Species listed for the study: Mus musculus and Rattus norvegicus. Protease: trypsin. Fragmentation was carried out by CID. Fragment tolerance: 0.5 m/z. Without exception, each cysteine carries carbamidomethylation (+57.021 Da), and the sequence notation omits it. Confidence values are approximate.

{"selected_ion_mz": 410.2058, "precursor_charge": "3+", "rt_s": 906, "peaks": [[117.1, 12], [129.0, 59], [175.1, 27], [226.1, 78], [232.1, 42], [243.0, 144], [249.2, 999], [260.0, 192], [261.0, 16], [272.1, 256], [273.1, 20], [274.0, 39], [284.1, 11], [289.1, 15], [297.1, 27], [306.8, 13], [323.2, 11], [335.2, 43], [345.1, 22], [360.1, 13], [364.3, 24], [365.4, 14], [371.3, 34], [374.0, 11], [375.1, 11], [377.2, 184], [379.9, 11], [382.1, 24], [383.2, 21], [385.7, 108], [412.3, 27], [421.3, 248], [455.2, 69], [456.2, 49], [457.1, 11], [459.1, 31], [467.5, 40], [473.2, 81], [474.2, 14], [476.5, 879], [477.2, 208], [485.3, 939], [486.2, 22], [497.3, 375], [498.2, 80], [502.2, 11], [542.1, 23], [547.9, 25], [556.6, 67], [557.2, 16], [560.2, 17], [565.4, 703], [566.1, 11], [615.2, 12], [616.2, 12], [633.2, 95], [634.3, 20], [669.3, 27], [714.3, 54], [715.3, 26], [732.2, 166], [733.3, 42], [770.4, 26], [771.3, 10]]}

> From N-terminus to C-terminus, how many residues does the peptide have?
Peptide length = 11 residues.

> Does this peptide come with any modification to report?
No modification to report.

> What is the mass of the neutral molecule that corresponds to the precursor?
1227.596 Da = 3 × (m/z − 1.00728).

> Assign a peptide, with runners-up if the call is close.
{"VCQATGDPKPR": "confident"}

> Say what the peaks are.
y1+ at 175.1, a2+ at 232.1, y4++ at 249.2, b2+ at 260.0, y2+ at 272.1, y6++ at 335.2, y7++ at 385.7, y8++ at 421.3, b4+ at 459.1, y9++ at 485.3, y4+ at 497.3, y4+ M+1 at 498.2, y10++ at 565.4, y6+ at 669.3, b7-H2O+ at 714.3, b7+ at 732.2, b7+ M+1 at 733.3, y7+ at 770.4, y7+ M+1 at 771.3